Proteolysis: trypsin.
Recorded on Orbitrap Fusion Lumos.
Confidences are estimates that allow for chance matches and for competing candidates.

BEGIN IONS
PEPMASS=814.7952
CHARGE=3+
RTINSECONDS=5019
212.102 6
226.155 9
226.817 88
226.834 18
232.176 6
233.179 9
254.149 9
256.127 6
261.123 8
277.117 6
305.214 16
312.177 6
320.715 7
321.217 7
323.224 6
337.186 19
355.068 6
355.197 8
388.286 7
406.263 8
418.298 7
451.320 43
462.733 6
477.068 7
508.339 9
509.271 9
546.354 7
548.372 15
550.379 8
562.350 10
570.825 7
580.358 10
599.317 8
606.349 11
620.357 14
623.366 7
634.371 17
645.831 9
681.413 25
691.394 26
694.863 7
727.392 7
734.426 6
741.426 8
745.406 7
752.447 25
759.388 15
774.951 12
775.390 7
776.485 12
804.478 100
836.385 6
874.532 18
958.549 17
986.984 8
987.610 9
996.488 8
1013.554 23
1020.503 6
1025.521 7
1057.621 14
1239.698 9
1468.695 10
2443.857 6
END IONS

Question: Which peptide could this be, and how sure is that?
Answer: [TMTpro]-TLN[Deamidated]GLPGVTATVNFATEK[TMTpro]
Match confidence: confident, 98%

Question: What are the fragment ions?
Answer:
* 804.478 = b5
* 451.320 = y1
* 691.394 = b4
* 752.447 = y4
* 681.413 = y3
* 1013.554 = y6
* 958.549 = b7
* 634.371 = b3
* 305.214 = intact tag
* 1057.621 = b8
* 776.485 = a5
* 562.350 = y2-H2O
* 580.358 = y2
* 254.149 = internal PGV
* 406.263 = b1
* 355.197 = internal PGVT

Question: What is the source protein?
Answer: Copper-transporting ATPase copA (copA, Q6ML02), residues 27 to 44.

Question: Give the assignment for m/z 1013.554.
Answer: That peak, m/z 1013.554, is y6: the last 6 residues (NFATEK), charge 1+.

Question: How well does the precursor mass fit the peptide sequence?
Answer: -1.0 ppm, based on a calculated m/z of 814.7960.

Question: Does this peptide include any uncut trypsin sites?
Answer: Zero missed sites.